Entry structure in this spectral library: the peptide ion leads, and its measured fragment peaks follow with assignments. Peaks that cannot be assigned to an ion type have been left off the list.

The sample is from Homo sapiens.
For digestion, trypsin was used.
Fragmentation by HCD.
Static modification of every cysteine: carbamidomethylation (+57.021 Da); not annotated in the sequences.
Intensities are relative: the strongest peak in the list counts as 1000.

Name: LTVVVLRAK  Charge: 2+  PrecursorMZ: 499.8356
129.102 ... 42 "y1-H2O"
130.087 ... 34 "y1-NH3"
147.113 ... 52 "y1"
171.150 ... 367 "internal-VV-CO"
187.145 ... 457 "a2"
197.129 ... 496 "b2-H2O"
199.145 ... 297 "internal-VV"
201.124 ... 163 "y2-NH3"
215.140 ... 315 "b2"
218.151 ... 133 "y2"
296.198 ... 564 "b3-H2O"
298.213 ... 75 "internal-VVV"
395.265 ... 53 "b4-H2O"
487.328 ... 566 "y4"
586.396 ... 1000 "y5"
685.461 ... 947 "y6"
784.532 ... 725 "y7"
885.583 ... 164 "y8"
How sure: 0.90

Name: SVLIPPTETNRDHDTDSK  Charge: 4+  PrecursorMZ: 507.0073
129.103 ... 154 "y1-H2O"
130.087 ... 45 "y1-NH3"
147.113 ... 76 "y1"
159.113 ... 1000 "a2"
187.108 ... 448 "b2"
199.108 ... 36 "internal-PT"
199.181 ... 290 "internal-LI-CO"
216.135 ... 76 "y2-H2O"
227.176 ... 72 "internal-LI"
234.146 ... 576 "y2"
300.193 ... 269 "b3"
450.221 ... 119 "y4"
538.247 ... 869 "y14^3"
594.766 ... 39 "y10^2"
659.289 ... 45 "y11^2"
700.810 ... 44 "y12-H2O^2"
702.306 ... 69 "y6"
709.813 ... 122 "y12^2"
749.332 ... 102 "y13-H2O^2"
758.339 ... 479 "y13^2"
797.861 ... 78 "y14-H2O^2"
798.360 ... 103 "y14-NH3^2"
806.866 ... 411 "y14^2"
How sure: 0.99

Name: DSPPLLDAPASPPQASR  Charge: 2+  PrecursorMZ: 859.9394
101.072 ... 51 "immonium Q"
175.119 ... 74 "y1"
211.144 ... 28 "internal-PL"
282.109 ... 73 "b3-H2O"
300.119 ... 23 "b3"
308.197 ... 116 "internal-PPL"
379.161 ... 28 "b4-H2O"
397.172 ... 74 "b4"
421.281 ... 86 "internal-PPLL"
439.256 ... 34 "internal-PLLD"
492.248 ... 23 "b5-H2O"
510.256 ... 53 "b5"
536.308 ... 213 "internal-PPLLD"
605.332 ... 46 "b6-H2O"
607.347 ... 71 "internal-PPLLDA"
623.341 ... 96 "b6"
655.352 ... 256 "y6"
710.384 ... 39 "y14^2"
720.356 ... 29 "b7-H2O"
742.386 ... 68 "y7"
749.911 ... 23 "y15-H2O^2"
750.409 ... 26 "y15-H2O^2+i"
758.910 ... 1000 "y15^2"
791.391 ... 25 "b8-H2O"
809.402 ... 90 "b8"
813.421 ... 29 "y8"
910.474 ... 734 "y9"
981.512 ... 287 "y10"
1096.538 ... 364 "y11"
1209.624 ... 166 "y12"
1322.709 ... 39 "y13"
1419.761 ... 131 "y14"
How sure: 0.99

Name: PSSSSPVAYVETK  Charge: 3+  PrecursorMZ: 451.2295
129.102 ... 361 "y1-H2O"
130.086 ... 29 "y1-NH3"
136.076 ... 520 "immonium Y"
147.113 ... 88 "y1"
169.134 ... 212 "internal-PV-CO"
180.102 ... 75 "y3-H2O^2"
185.091 ... 44 "b2"
197.129 ... 75 "internal-PV"
207.113 ... 103 "internal-AY-CO"
229.117 ... 53 "internal-VE"
230.150 ... 55 "y2-H2O"
235.108 ... 69 "internal-AY"
248.161 ... 462 "y2"
254.114 ... 95 "b3-H2O"
359.194 ... 211 "y3-H2O"
377.203 ... 90 "y3"
428.178 ... 657 "b5-H2O"
446.188 ... 549 "b5"
476.271 ... 364 "y4"
543.241 ... 197 "b6"
639.334 ... 552 "y5"
710.373 ... 1000 "y6"
How sure: 0.99

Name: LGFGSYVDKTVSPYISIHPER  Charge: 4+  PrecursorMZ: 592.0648
110.073 ... 126 "immonium H"
120.082 ... 1000 "immonium F"
136.077 ... 523 "immonium Y"
143.120 ... 93 "a2"
171.115 ... 164 "b2"
173.131 ... 67 "internal-TV-CO"
175.121 ... 156 "y1"
177.104 ... 154 "internal-GF-CO"
201.126 ... 90 "internal-TV"
205.100 ... 99 "internal-GF"
244.132 ... 60 "internal-DK"
261.127 ... 118 "y4-NH3^2"
262.123 ... 55 "internal-GFG"
269.643 ... 66 "y4^2"
348.158 ... 57 "internal-SPY"
369.703 ... 48 "y6^2"
375.203 ... 122 "b4"
401.219 ... 503 "y3"
426.249 ... 44 "y7^2"
462.237 ... 349 "b5"
538.280 ... 459 "y4"
556.305 ... 158 "y9^2"
599.821 ... 105 "y10^2"
651.365 ... 173 "y5"
738.398 ... 684 "y6"
751.388 ... 62 "y20^3"
851.483 ... 270 "y7"
1014.547 ... 101 "y8"
1024.543 ... 42 "y18^2"
1111.604 ... 162 "y9"
1198.637 ... 145 "y10"
How sure: 0.99

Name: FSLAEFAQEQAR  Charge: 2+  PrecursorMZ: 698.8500
120.081 ... 379 "immonium F"
157.134 ... 37 "internal-LA-CO"
173.128 ... 44 "internal-SL-CO"
175.119 ... 202 "y1"
185.129 ... 74 "internal-LA"
201.086 ... 50 "internal-AE"
201.124 ... 73 "internal-SL"
207.113 ... 171 "a2"
217.097 ... 142 "b2-H2O"
235.107 ... 161 "b2"
246.157 ... 30 "y2"
272.161 ... 54 "internal-SLA"
314.171 ... 62 "internal-LAE"
330.181 ... 487 "b3-H2O"
343.166 ... 31 "y6-NH3^2"
348.154 ... 46 "internal-AEF"
348.191 ... 132 "b3"
374.212 ... 194 "y3"
391.233 ... 34 "a4"
419.229 ... 51 "b4"
503.254 ... 270 "y4"
530.262 ... 57 "b5-H2O"
613.298 ... 40 "y5-H2O"
614.284 ... 36 "y5-NH3"
631.317 ... 425 "y5"
702.354 ... 806 "y6"
849.422 ... 1000 "y7"
960.448 ... 60 "y8-H2O"
978.461 ... 832 "y8"
1049.499 ... 808 "y9"
1162.576 ... 125 "y10"
1249.607 ... 123 "y11"
How sure: 0.90